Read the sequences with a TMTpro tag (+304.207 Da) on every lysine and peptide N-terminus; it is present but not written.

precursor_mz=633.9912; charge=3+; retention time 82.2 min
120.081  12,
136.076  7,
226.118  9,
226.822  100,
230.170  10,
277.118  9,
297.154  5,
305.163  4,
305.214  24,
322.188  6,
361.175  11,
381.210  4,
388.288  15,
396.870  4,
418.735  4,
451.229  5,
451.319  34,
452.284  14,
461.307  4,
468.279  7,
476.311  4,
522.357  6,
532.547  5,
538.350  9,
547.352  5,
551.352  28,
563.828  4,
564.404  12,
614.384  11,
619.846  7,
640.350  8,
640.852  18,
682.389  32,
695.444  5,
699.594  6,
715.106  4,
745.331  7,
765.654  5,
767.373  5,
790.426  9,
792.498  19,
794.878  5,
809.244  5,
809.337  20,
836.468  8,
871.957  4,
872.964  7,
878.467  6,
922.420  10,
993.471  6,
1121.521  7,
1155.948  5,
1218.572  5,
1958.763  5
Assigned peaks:
| m/z | ion |
|---|---|
| 322.19 | y2 |
| 451.23 | y3 |
| 226.12 | y3++ |
| 809.34 | y6 |
| 922.42 | y7 |
| 993.47 | y8 |
| 1121.52 | y10 |
| 1218.57 | y11 |
| 452.28 | b1 |
| 551.35 | b2 |
| 682.39 | b3 |
| 836.47 | b5 |
| 305.16 | y2-NH3 |
| 297.15 | int PGAA |
| 120.08 | Imm-F |
| 305.21 | cleaved tag |
Suggested sequence: FVMPGAALNEDEFR [99%]
PTMs: only the fixed ones; Chemical formula: C79[13C]7H131N19[15N]2O25S; Precursor mass error: -0.2 ppm; Backbone bonds with an ion: 10 of 13; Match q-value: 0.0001; Residues the ladder does not order: N9-D11, F13-R14

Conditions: Digestion protease: trypsin. Data were collected on Orbitrap Fusion Lumos.